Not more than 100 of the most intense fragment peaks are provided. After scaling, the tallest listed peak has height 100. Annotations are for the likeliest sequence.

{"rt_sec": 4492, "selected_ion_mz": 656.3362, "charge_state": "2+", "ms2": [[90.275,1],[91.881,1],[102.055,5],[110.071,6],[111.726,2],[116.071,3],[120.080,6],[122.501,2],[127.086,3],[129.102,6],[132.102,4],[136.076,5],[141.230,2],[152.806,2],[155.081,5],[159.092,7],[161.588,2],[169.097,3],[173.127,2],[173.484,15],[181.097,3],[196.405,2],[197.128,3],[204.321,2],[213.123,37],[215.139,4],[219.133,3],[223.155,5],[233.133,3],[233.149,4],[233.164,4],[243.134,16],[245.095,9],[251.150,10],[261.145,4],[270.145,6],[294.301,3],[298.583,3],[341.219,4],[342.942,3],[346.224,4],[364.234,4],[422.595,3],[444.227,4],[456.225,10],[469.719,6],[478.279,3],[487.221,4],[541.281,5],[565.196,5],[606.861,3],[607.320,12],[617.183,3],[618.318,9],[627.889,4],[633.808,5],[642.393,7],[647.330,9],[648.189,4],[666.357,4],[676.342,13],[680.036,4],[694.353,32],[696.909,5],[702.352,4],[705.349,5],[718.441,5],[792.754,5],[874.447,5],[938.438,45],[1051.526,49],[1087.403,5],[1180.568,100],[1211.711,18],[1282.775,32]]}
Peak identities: 132.10 (y_1 +L), 261.15 (y_2 +E), 618.32 (y_5 +PM[+15.9949]L), 705.35 (y_6 +S), 251.15 (b_2 +HL), 364.23 (b_3 +L), 478.28 (b_4 +N), 607.32 (b_5 +E), 694.35 (b_6 +S), 938.44 (b_8 +PM[+15.9949]), 469.72 (b_8^2+), 1051.53 (b_9 +L), 1180.57 (b_10 +E), 243.13 (y_2-18), 346.22 (b_3-18), 676.34 (b_6-18), 874.45 (b_8-64), 223.16 (a_2), 666.36 (a_6), 647.33 (precursor-18^2+), 245.10 (PM[+15.9949] internal), 341.22 (LLN internal), 487.22 (PM[+15.9949]LE internal), 102.06 (imm. E), 110.07 (imm. H)
Putative IDs:
#1 HLLNESPM[+15.9949]LEL (99%)
Mods: oxidation on M8 | Precursor mass error: +2.9 ppm | Explained intensity: 57% | Bond coverage: 8 of 10 | Source protein: Nuclear pore complex protein Nup205 (NUP205, Q92621) | Organism: Homo sapiens

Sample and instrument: Sample organism: Homo sapiens. Experimental condition: run type: fraction series; strain: SK-N-MC expressing HLA-A*02:01; material: cells; health: Ewing sarcoma; treatment: untreated; extract: HLA class I peptides (bb7.2 immunoprecipitation); fraction: 2. There was no protease digestion in this experiment. Mass spectrometer used: Orbitrap Fusion.